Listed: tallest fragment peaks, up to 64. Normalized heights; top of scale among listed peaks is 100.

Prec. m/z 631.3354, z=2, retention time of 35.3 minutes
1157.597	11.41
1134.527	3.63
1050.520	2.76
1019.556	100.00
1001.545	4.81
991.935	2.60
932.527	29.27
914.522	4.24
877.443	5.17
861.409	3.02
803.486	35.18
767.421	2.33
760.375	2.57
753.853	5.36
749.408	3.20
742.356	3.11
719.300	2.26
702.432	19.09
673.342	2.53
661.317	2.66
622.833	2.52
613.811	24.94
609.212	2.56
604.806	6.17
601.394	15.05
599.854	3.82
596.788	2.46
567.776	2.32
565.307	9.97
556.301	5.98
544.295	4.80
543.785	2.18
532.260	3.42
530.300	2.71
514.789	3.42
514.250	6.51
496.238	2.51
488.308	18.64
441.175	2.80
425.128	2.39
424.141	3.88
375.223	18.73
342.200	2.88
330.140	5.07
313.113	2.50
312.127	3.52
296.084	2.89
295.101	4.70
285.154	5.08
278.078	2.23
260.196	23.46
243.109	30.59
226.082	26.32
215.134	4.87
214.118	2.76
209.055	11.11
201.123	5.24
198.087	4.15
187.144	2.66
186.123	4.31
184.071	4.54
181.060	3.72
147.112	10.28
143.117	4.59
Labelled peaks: 1019.556 is y9, 803.486 is y7, 243.109 is b2, 932.527 is y8, 226.082 is b2-NH3, 260.196 is y2, 702.432 is y6, 375.223 is y3, 488.308 is y4, 601.394 is y5, 147.112 is y1, 565.307 is y10-H2O^2, 330.140 is b3, 1001.545 is y9-H2O, 914.522 is y8-H2O, 312.127 is b3-H2O, 342.200 is LLD internal, 441.175 is b4-H2O, 313.113 is b3-NH3
Assignment: NQSETTLLDLK (prob. 0.99)
Explained intensity: 65%
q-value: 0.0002
Observed mass: 1260.656 Da
Order taken from the database: N1-Q2

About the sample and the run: Biological source: Arabidopsis thaliana. Sample details: material: cell suspension culture; extract: GSrhino affinity purification, on-bead digest. The peptides come from proteins digested with trypsin. Acquired on Q Exactive.